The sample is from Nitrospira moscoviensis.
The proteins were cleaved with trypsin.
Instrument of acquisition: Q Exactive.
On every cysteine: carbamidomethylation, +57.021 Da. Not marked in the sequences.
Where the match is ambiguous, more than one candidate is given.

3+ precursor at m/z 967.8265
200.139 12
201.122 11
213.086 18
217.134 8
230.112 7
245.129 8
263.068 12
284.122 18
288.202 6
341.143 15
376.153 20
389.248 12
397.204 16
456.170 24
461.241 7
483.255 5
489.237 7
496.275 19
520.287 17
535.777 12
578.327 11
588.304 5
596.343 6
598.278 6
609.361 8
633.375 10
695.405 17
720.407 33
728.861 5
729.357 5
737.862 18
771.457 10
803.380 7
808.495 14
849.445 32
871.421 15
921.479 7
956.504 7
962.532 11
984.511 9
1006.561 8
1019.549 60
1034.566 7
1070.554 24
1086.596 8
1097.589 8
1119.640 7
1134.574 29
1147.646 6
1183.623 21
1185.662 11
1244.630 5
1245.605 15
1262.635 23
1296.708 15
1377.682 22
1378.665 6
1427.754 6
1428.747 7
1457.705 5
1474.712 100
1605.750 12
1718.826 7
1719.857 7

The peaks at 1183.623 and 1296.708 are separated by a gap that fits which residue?
Gap of 113.085 observed, consistent with residue mass 113.084 for leucine or isoleucine (L/I).

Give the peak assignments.
mz,ion
200.139,b2+
201.122,internal SI
213.086,internal PD
217.134,internal LM-CO
245.129,internal LM
263.068,internal M[+15.9949]D
284.122,internal PAD
288.202,y2+
341.143,internal PDQ
376.153,internal IM[+15.9949]D
389.248,y3+
397.204,internal PADL
456.170,internal PDQD
483.255,b5+
489.237,internal IM[+15.9949]DI
496.275,internal PADLV
520.287,y4+
535.777,b10++
578.327,b6-H2O+
596.343,b6+
609.361,internal PADLVI
633.375,y5+
695.405,b7+
720.407,y6+
728.861,y13-H2O++
729.357,y13-NH3++
737.862,y13++
803.380,y14++
808.495,b8+
849.445,y7+
962.532,y8+
1019.549,y9+
1070.554,b10+
1119.640,b11-CH4SO+
1134.574,y10+
1183.623,b11+
1244.630,y11-H2O+
1245.605,y11-NH3+
1262.635,y11+
1296.708,b12+
1377.682,y12+
1427.754,b13+
1428.747,b13+ 13C
1457.705,y13-NH3+
1474.712,y13+
1605.750,y14+
1718.826,y15+

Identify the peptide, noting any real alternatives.
  AKPADLVIM[+15.9949]DILMPDQDGLESIMTLR, probability 0.99

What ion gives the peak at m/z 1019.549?
For m/z 1019.549, the assignment is y9+: the last 9 residues (GLESIMTLR), charge 1+.

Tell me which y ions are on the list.
y2, y3, y4, y5, y6, y7, y8, y9, y10, y11, y12, y13, y14 and y15.

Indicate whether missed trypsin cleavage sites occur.
No.